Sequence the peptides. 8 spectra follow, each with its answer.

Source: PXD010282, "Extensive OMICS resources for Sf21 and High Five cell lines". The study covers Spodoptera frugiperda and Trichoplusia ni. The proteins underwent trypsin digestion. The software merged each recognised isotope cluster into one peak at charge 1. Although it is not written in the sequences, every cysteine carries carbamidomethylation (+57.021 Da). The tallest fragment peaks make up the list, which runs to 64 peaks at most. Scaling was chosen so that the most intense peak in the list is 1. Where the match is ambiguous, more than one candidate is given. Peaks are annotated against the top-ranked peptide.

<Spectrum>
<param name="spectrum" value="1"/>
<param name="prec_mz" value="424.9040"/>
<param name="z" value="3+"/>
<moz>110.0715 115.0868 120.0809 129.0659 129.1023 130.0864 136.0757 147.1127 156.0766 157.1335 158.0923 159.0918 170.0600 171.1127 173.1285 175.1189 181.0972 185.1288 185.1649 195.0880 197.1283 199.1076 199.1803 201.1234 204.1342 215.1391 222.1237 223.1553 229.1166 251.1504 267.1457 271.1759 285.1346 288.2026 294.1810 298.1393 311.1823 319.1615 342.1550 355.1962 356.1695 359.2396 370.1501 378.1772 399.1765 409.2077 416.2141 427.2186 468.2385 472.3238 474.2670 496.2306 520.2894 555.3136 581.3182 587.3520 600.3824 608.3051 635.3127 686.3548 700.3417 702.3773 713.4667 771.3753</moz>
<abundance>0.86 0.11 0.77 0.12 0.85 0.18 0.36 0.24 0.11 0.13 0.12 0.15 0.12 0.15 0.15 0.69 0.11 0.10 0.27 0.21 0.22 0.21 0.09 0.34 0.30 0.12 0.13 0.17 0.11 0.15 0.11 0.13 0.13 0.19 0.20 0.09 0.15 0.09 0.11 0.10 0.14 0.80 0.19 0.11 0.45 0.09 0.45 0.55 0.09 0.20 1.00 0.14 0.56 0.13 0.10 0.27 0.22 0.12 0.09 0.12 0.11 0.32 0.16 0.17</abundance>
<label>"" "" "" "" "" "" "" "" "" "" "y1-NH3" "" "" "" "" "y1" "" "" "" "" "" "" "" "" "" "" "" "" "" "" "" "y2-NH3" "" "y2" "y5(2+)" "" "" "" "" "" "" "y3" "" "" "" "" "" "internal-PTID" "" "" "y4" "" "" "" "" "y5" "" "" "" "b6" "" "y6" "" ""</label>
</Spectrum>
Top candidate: MKPTIDIDALR
Reliability: 99%

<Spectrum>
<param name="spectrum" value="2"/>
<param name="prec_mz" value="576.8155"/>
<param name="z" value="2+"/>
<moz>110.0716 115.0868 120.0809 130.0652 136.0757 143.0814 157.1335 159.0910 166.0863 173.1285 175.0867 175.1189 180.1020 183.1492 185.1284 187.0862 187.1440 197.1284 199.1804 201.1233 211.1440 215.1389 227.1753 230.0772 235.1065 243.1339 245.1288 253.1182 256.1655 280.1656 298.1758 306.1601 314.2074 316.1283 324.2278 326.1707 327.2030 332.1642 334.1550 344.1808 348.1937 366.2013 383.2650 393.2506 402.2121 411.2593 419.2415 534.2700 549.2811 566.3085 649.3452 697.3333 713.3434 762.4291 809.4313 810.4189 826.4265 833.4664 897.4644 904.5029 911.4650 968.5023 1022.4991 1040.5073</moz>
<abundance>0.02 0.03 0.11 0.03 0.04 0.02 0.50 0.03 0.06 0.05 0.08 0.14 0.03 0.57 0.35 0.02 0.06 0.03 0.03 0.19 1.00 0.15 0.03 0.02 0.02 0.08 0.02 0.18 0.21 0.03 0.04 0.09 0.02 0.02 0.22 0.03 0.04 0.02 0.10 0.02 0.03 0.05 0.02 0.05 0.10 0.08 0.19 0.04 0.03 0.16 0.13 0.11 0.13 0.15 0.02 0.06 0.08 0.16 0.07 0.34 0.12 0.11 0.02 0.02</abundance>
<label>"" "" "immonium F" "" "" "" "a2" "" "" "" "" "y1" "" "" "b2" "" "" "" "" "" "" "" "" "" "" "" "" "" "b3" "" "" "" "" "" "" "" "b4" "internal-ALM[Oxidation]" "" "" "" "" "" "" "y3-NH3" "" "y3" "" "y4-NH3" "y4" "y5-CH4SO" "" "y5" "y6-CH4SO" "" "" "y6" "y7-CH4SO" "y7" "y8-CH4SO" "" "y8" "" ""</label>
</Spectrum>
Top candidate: ALAALM[Oxidation]FPFR
Reliability: 99%

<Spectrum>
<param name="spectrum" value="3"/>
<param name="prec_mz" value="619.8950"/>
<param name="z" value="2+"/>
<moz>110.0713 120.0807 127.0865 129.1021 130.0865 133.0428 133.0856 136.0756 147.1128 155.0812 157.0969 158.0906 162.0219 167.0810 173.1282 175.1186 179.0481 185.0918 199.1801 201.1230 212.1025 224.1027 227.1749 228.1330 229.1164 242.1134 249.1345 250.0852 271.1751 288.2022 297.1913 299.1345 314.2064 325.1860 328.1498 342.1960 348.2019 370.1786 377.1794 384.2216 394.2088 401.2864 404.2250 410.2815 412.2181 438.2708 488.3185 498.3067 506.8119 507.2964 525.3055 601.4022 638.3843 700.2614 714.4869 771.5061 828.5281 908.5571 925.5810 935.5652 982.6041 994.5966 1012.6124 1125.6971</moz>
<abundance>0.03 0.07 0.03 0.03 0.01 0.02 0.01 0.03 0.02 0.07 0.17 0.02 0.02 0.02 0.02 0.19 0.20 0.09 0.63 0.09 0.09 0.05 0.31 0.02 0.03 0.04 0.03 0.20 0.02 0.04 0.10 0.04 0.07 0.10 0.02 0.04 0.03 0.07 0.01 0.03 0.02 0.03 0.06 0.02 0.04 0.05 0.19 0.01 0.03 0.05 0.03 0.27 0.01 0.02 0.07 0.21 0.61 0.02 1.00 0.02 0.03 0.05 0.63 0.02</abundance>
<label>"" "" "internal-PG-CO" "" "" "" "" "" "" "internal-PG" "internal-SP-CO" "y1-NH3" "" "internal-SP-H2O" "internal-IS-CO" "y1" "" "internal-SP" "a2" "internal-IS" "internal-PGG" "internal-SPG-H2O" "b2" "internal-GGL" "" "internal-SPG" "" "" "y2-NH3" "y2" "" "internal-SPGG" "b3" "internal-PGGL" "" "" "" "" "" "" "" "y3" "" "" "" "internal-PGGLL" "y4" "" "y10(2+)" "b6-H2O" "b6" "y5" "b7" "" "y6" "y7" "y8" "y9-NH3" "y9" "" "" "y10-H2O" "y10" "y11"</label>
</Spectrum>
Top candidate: LISPGGLLSLIR
Reliability: 99%

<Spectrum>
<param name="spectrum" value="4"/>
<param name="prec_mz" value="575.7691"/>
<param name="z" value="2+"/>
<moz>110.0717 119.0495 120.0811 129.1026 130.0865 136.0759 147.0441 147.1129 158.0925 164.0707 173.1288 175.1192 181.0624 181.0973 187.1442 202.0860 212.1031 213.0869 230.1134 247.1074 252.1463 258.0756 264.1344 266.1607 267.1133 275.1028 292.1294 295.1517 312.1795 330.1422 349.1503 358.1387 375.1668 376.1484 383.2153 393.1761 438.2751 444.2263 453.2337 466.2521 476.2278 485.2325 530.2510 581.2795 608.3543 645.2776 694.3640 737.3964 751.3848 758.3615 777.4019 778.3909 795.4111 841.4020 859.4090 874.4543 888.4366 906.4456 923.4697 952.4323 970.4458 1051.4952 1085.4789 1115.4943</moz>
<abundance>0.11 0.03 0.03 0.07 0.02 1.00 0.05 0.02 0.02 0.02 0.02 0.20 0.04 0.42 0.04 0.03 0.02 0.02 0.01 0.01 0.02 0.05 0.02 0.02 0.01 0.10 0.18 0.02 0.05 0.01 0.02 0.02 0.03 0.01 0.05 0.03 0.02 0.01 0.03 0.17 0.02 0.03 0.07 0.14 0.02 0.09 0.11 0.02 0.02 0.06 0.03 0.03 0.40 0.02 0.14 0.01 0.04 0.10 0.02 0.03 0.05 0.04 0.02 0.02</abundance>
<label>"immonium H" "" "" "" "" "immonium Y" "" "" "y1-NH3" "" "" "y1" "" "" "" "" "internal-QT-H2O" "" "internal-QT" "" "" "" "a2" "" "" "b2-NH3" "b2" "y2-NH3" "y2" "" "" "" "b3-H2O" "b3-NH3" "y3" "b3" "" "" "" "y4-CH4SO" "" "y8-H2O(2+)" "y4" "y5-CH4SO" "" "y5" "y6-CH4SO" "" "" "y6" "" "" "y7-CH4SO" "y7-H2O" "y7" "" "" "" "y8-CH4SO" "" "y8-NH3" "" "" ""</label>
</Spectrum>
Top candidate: YQTLDM[Oxidation]AHR
Reliability: 99%

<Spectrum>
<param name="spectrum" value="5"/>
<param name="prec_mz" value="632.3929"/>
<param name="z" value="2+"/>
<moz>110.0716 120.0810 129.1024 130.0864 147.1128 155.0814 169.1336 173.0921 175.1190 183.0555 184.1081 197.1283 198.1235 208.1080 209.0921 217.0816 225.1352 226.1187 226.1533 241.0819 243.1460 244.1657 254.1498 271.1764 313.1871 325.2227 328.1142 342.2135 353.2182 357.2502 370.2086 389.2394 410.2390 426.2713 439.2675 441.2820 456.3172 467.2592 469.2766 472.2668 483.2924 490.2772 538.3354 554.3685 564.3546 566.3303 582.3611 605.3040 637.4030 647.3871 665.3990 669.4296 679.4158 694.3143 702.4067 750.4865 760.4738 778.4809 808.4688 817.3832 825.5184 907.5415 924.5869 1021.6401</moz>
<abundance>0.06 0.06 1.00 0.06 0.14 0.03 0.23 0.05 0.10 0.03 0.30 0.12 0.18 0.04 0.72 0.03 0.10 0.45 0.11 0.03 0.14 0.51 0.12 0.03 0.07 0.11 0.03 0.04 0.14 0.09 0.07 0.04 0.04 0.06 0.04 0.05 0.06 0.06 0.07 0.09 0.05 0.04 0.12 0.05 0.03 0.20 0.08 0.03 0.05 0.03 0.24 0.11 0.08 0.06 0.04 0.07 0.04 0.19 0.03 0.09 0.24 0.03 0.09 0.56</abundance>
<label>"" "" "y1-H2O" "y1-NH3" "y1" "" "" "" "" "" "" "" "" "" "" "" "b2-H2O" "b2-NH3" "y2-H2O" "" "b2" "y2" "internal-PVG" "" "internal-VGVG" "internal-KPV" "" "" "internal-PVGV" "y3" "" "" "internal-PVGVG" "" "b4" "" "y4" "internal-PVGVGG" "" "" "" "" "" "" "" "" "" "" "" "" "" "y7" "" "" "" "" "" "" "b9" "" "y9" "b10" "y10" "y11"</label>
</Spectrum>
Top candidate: NKPVGVGGVVLPK
Reliability: 99%

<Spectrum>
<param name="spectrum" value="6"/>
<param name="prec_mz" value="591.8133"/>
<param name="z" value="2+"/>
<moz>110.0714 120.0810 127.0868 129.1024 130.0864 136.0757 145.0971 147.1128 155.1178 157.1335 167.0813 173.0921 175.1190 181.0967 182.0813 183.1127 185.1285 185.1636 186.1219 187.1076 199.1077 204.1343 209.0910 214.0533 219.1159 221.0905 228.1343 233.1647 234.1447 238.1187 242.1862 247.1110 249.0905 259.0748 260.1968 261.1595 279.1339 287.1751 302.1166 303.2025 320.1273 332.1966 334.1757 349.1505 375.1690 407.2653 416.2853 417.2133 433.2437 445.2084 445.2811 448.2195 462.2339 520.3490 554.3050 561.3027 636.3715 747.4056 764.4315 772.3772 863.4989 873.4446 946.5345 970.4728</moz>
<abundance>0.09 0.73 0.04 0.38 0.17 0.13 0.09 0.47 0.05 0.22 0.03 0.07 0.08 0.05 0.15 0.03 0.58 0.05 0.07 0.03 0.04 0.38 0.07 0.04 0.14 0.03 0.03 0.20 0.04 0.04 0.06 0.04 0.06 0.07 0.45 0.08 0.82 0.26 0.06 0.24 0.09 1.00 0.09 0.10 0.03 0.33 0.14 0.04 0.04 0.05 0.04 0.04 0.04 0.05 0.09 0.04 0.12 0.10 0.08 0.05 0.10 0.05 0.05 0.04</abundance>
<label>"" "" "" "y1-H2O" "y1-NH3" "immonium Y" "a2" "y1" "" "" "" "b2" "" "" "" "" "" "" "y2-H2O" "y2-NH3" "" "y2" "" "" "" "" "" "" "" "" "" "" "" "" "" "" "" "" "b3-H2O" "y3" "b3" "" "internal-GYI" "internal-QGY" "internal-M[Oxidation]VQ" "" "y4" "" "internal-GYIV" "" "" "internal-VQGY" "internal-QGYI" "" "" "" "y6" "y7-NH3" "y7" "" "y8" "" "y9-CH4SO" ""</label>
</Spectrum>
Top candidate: ATM[Oxidation]VQGYIVGK
Reliability: 99%

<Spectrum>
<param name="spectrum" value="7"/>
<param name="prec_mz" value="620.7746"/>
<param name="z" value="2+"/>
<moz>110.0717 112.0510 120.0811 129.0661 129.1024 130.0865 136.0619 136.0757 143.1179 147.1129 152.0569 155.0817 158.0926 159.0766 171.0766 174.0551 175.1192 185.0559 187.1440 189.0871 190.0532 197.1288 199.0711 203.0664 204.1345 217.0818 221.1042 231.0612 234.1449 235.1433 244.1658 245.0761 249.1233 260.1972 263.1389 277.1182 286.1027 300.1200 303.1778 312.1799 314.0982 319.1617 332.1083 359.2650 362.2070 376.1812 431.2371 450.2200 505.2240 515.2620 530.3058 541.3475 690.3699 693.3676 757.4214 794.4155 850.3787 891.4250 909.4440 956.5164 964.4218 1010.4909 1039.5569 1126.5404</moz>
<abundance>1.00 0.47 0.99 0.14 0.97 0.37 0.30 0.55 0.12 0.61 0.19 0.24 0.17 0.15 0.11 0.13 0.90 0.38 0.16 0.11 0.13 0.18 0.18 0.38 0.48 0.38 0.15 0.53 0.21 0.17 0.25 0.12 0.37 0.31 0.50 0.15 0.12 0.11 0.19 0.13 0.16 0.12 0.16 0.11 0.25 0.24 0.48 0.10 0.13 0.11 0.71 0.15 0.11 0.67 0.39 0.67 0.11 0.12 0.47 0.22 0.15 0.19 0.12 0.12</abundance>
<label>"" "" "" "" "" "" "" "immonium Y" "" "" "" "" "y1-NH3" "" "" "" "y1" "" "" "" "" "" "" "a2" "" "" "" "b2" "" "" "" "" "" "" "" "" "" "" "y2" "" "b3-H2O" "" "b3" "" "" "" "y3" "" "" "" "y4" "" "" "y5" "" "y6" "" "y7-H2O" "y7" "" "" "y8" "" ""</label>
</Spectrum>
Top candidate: DDTDTYVQQR
Reliability: 99%

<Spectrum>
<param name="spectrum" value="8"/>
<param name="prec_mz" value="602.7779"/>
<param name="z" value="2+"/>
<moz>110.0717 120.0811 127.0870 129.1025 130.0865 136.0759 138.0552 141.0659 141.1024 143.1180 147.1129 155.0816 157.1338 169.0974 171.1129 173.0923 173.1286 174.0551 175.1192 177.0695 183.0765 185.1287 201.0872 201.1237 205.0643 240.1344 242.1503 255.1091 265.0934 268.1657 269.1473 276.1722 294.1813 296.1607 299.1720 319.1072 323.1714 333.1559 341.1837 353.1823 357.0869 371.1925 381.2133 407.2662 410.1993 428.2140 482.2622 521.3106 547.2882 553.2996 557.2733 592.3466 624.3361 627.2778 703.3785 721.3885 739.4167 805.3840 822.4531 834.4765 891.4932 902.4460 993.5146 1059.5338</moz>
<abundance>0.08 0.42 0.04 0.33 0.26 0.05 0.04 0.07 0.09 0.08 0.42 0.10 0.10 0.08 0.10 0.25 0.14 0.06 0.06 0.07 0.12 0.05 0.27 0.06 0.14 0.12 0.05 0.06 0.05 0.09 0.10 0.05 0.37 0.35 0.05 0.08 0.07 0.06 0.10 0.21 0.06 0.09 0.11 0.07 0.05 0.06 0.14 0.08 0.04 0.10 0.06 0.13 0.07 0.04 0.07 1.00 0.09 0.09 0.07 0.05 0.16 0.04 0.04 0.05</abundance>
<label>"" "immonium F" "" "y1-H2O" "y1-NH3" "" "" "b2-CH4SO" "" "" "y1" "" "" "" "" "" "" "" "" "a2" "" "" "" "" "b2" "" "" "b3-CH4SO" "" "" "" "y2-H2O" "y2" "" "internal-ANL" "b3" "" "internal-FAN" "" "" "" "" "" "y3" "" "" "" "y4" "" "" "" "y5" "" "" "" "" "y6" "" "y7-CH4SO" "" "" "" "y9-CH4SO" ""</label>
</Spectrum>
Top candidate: M[Oxidation]GNM[Oxidation]FANLFK
Reliability: 99%